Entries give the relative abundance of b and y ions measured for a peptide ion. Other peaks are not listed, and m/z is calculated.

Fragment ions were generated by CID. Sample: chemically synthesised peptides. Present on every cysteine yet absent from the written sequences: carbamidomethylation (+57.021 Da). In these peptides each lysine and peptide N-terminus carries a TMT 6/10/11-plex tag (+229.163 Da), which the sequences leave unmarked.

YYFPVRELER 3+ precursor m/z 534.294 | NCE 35
```text
> 175.119	130 (y1)
> 304.162	10 (y2)
> 393.234	80 (b1)
> 401.233	10 (y6++)
> 417.246	80 (y3)
> 523.293	20 (y8++)
> 546.288	80 (y4)
> 556.297	260 (b2)
> 592.819	150 (b7++)
> 604.825	50 (y9++)
> 649.361	150 (b8++)
> 702.389	20 (y5)
> 703.365	320 (b3)
> 713.882	999 (b9++)
> 898.510	10 (y7)
> 899.486	40 (b5)
```

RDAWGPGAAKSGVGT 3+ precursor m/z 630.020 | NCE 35
```text
> 193.639	105 (b1++)
> 251.153	526 (b2++)
> 286.671	105 (b3++)
> 379.711	158 (b4++)
> 386.271	105 (b1)
> 408.222	526 (b5++)
> 456.748	368 (b6++)
> 485.259	736 (b7++)
> 501.298	368 (b2)
> 520.777	421 (b8++)
> 537.311	421 (y10++)
> 556.296	473 (b9++)
> 565.822	316 (y11++)
> 572.335	158 (b3)
> 658.862	53 (y12++)
> 694.380	105 (y13++)
> 734.925	421 (b10++)
> 758.415	263 (b4)
> 777.467	526 (y6)
> 778.441	526 (b11++)
> 806.952	999 (b12++)
> 815.436	473 (b5)
> 848.504	684 (y7)
> 856.486	578 (b13++)
> 884.997	316 (b14++)
> 919.541	158 (y8)
> 976.562	263 (y9)
> 1073.615	210 (y10)
> 1130.637	158 (y11)
> 1387.753	158 (y13)
```

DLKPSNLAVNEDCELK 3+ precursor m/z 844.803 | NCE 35
```text
> 345.197	266 (b1)
> 376.276	599 (y1)
> 408.273	133 (b3++)
> 447.234	100 (y5++)
> 458.281	100 (b2)
> 489.360	400 (y2)
> 500.316	67 (b5++)
> 557.337	533 (b6++)
> 613.879	466 (b7++)
> 618.402	200 (y3)
> 649.398	999 (b8++)
> 653.829	33 (y9++)
> 698.932	932 (b9++)
> 755.953	466 (b10++)
> 767.393	33 (y11++)
> 778.433	633 (y4)
> 810.909	33 (y12++)
> 815.539	333 (b3)
> 820.475	500 (b11++)
> 877.988	766 (b12++)
> 893.460	433 (y5)
> 912.592	33 (b4)
> 958.003	133 (b13++)
> 999.624	33 (b5)
> 1022.503	633 (y6)
> 1038.064	100 (y14++)
> 1079.067	133 (b15++)
> 1094.606	333 (y15++)
> 1113.667	67 (b6)
> 1136.546	633 (y7)
> 1226.751	67 (b7)
> 1235.614	233 (y8)
> 1297.788	100 (b8)
> 1306.651	166 (y9)
> 1396.856	133 (b9)
> 1419.735	33 (y10)
> 1533.778	166 (y11)
> 1717.863	100 (y13)
```

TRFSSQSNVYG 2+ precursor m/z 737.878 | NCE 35
```text
> 239.103	20 (y2)
> 468.759	30 (b6++)
> 487.319	20 (b2)
> 512.275	40 (b7++)
> 569.296	969 (b8++)
> 572.773	20 (y10++)
> 618.830	999 (b9++)
> 634.387	20 (b3)
> 700.362	579 (b10++)
> 721.419	40 (b4)
> 808.451	10 (b5)
> 936.510	30 (b6)
> 1023.542	20 (b7)
> 1137.585	80 (b8)
> 1144.538	10 (y10)
> 1236.653	80 (b9)
```

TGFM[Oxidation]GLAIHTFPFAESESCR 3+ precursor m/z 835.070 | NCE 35
```text
> 331.218	20 (b1)
> 422.182	39 (y3)
> 535.308	20 (b3)
> 541.732	59 (y9++)
> 587.318	313 (b9++)
> 615.266	157 (y10++)
> 638.256	313 (y5)
> 665.790	39 (y11++)
> 682.343	39 (b4)
> 711.376	176 (b11++)
> 734.320	274 (y12++)
> 739.365	157 (b5)
> 759.902	98 (b12++)
> 767.299	235 (y6)
> 790.862	118 (y13++)
> 826.380	78 (y14++)
> 852.449	98 (b6)
> 868.955	78 (b14++)
> 882.922	59 (y15++)
> 911.433	20 (y16++)
> 923.486	274 (b7)
> 933.477	118 (b15++)
> 976.993	39 (b16++)
> 984.951	39 (y17++)
> 985.404	137 (y8)
> 1036.570	470 (b8)
> 1041.514	78 (b17++)
> 1058.485	39 (y18++)
> 1082.457	999 (y9)
> 1085.030	39 (b18++)
> 1086.996	39 (y19++)
> 1165.045	118 (b19++)
> 1173.629	274 (b9)
> 1229.526	313 (y10)
> 1330.573	255 (y11)
> 1467.632	59 (y12)
```

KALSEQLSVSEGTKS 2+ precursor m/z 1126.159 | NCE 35
```text
> 463.308	110 (y2)
> 564.355	60 (y3)
> 587.428	400 (b1)
> 614.887	20 (b7++)
> 621.377	490 (y4)
> 658.465	340 (b2)
> 707.937	30 (b9++)
> 750.419	190 (y5)
> 751.453	60 (b10++)
> 771.549	170 (b3)
> 815.974	20 (b11++)
> 832.949	10 (y14++)
> 837.452	549 (y6)
> 844.485	40 (b12++)
> 858.581	150 (b4)
> 895.009	50 (b13++)
> 936.520	200 (y7)
> 987.624	290 (b5)
> 1023.552	390 (y8)
> 1073.638	999 (b14++)
> 1115.682	90 (b6)
> 1136.636	90 (y9)
> 1228.767	370 (b7)
> 1264.695	170 (y10)
> 1315.799	190 (b8)
> 1393.737	80 (y11)
> 1414.867	200 (b9)
> 1480.769	190 (y12)
> 1501.899	90 (b10)
> 1593.853	40 (y13)
> 1630.942	230 (b11)
> 1664.890	130 (y14)
> 1687.963	40 (b12)
> 1789.011	30 (b13)
```

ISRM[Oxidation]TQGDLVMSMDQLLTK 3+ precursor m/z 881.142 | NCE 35
```text
> 343.254	120 (b1)
> 376.276	599 (y1)
> 477.323	599 (y2)
> 567.792	360 (b8++)
> 586.387	40 (b3)
> 590.407	919 (y3)
> 624.334	360 (b9++)
> 648.349	40 (y9++)
> 673.869	480 (b10++)
> 697.883	240 (y10++)
> 703.492	400 (y4)
> 733.423	120 (b4)
> 739.389	360 (b11++)
> 754.425	280 (y11++)
> 782.905	320 (b12++)
> 811.938	280 (y12++)
> 831.550	639 (y5)
> 834.471	200 (b5)
> 840.449	240 (y13++)
> 848.425	639 (b13++)
> 904.478	40 (y14++)
> 905.939	919 (b14++)
> 946.577	360 (y6)
> 962.529	80 (b6)
> 969.968	879 (b15++)
> 1019.551	80 (b7)
> 1026.510	999 (b16++)
> 1028.520	80 (y16++)
> 1077.618	200 (y7)
> 1083.052	679 (b17++)
> 1106.570	40 (y17++)
> 1133.576	240 (b18++)
> 1134.578	360 (b8)
> 1150.087	80 (y18++)
> 1164.650	240 (y8)
> 1247.661	40 (b9)
> 1295.690	200 (y9)
> 1346.730	80 (b10)
> 1394.758	40 (y10)
> 1507.843	160 (y11)
```

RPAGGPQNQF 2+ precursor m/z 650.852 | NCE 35
```text
> 294.145	10 (y2)
> 383.232	20 (b6++)
> 386.271	180 (b1)
> 408.188	10 (y3)
> 447.261	100 (b7++)
> 504.283	270 (b8++)
> 536.246	20 (y4)
> 554.361	450 (b3)
> 568.312	999 (b9++)
> 611.383	80 (b4)
> 633.299	260 (y5)
> 668.404	50 (b5)
> 690.321	10 (y6)
> 747.342	20 (y7)
> 765.457	10 (b6)
> 893.515	120 (b7)
> 915.432	170 (y9)
> 1007.558	90 (b8)
```

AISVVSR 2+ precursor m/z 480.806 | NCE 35
```text
> 175.119	330 (y1)
> 230.648	40 (y4++)
> 262.151	50 (y2)
> 274.164	20 (y5++)
> 301.207	300 (b1)
> 330.706	10 (y6++)
> 361.219	60 (y3)
> 414.291	260 (b2)
> 460.288	160 (y4)
> 501.323	240 (b3)
> 547.320	300 (y5)
> 600.392	839 (b4)
> 660.404	460 (y6)
> 699.460	999 (b5)
> 786.492	559 (b6)
```

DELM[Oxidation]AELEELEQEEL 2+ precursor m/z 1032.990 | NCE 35
```text
> 345.197	325 (b1)
> 390.187	23 (y3)
> 474.240	139 (b2)
> 518.246	139 (y4)
> 587.324	139 (b3)
> 647.288	302 (y5)
> 734.359	325 (b4)
> 760.372	302 (y6)
> 805.396	441 (b5)
> 889.415	418 (y7)
> 934.439	999 (b6)
> 1018.458	232 (y8)
> 1047.523	627 (b7)
> 1131.542	372 (y9)
> 1176.566	697 (b8)
> 1260.584	139 (y10)
> 1305.608	674 (b9)
> 1331.621	116 (y11)
> 1418.692	860 (b10)
> 1478.657	46 (y12)
> 1547.735	720 (b11)
> 1591.741	23 (y13)
> 1675.793	163 (b12)
> 1720.783	116 (y14)
> 1804.836	23 (b13)
```

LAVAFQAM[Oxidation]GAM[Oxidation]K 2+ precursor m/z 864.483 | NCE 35
```text
> 343.254	454 (b1)
> 376.276	363 (y1)
> 414.291	726 (b2)
> 513.360	999 (b3)
> 523.311	91 (y2)
> 584.397	818 (b4)
> 651.370	363 (y4)
> 731.465	818 (b5)
> 798.405	363 (y5)
> 930.561	636 (b7)
> 997.501	272 (y7)
> 1077.596	272 (b8)
> 1144.569	363 (y8)
> 1205.655	182 (b10)
> 1215.606	636 (y9)
> 1314.675	182 (y10)
> 1352.690	182 (b11)
> 1385.712	182 (y11)
```

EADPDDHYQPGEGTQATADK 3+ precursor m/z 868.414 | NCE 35
```text
> 359.213	60 (b1)
> 376.276	260 (y1)
> 430.250	50 (b2)
> 482.269	10 (y7++)
> 491.303	180 (y2)
> 505.225	350 (b7++)
> 545.277	999 (b3)
> 562.340	120 (y3)
> 586.757	260 (b8++)
> 603.812	20 (y10++)
> 642.330	40 (b4)
> 650.786	729 (b9++)
> 652.338	839 (y11++)
> 663.387	200 (y4)
> 699.312	40 (b10++)
> 716.367	80 (y12++)
> 727.823	60 (b11++)
> 734.425	200 (y5)
> 757.357	320 (b5)
> 792.344	300 (b12++)
> 797.899	50 (y13++)
> 820.855	70 (b13++)
> 871.379	10 (b14++)
> 872.383	150 (b6)
> 923.942	290 (y15++)
> 935.408	130 (b15++)
> 963.531	80 (y7)
> 970.927	150 (b16++)
> 1009.442	110 (b7)
> 1020.552	300 (y8)
> 1021.450	180 (b17++)
> 1029.982	739 (y17++)
> 1056.969	40 (b18++)
> 1087.495	10 (y18++)
> 1114.483	210 (b19++)
> 1123.014	30 (y19++)
> 1149.595	50 (y9)
> 1172.506	130 (b8)
> 1206.616	70 (y10)
> 1300.564	390 (b9)
> 1303.669	689 (y11)
> 1431.728	50 (y12)
> 1594.791	20 (y13)
```